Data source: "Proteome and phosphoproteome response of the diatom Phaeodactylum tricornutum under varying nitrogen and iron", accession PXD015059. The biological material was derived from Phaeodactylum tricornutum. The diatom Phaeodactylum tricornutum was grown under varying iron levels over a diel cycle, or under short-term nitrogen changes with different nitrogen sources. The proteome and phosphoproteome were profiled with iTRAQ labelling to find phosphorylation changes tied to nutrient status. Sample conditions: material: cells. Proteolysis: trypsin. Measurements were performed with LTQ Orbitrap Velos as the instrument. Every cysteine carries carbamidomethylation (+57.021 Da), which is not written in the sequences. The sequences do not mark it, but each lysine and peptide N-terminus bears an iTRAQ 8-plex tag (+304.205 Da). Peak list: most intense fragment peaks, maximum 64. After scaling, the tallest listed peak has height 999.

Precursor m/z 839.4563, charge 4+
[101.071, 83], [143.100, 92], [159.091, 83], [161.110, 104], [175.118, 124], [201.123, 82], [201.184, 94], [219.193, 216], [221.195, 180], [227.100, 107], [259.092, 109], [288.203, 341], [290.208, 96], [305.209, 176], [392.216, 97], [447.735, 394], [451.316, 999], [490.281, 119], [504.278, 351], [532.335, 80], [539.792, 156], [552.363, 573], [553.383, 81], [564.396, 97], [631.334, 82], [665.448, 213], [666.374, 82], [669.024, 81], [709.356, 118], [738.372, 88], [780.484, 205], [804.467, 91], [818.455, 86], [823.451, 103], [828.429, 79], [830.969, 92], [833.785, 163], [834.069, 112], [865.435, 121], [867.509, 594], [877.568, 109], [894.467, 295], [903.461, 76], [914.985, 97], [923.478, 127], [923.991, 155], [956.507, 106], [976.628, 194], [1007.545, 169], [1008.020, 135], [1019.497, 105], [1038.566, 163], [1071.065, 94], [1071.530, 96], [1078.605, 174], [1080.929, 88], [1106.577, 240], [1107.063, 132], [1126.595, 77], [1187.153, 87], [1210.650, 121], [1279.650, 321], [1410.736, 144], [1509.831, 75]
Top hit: NISM(+15.99)QIASNPEIQVVSLDDISDLTK, near certain
PTMs: oxidation on M4 | Chemical formula: C130[13C]14H244N36[15N]2O50S | Calculated monoisotopic mass: 3353.7850 Da | Precursor error: +3.3 ppm | Matched intensity: 46% | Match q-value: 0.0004 | Observed mass: 3353.796 Da | Residues the ladder does not order: N1-I2, S3-Q5, S8-N9, P10-V14, S16-L17, D18-I20
Fragment ions:
| m/z | ion |
|---|---|
| 451.32 | y1 +K |
| 552.36 | y2 +T |
| 665.45 | y3 +L |
| 780.48 | y4 +D |
| 867.51 | y5 +S |
| 1210.65 | y8 +DDI |
| 1410.74 | y10 +SL |
| 1509.83 | y11 +V |
| 1038.57 | y16^2+ |
| 532.34 | b2 +NI |
| 894.47 | b5 +SM(+15.99)Q |
| 1007.55 | b6 +I |
| 1078.61 | b7 +A |
| 1279.65 | b9 +SN |
| 539.79 | y7-NH3^2+ |
| 823.45 | precursor-CH4SO^4+ |
| 201.12 | int IS |
| 227.10 | int PE |
| 101.07 | imm. Q |
| 305.21 | whole tag |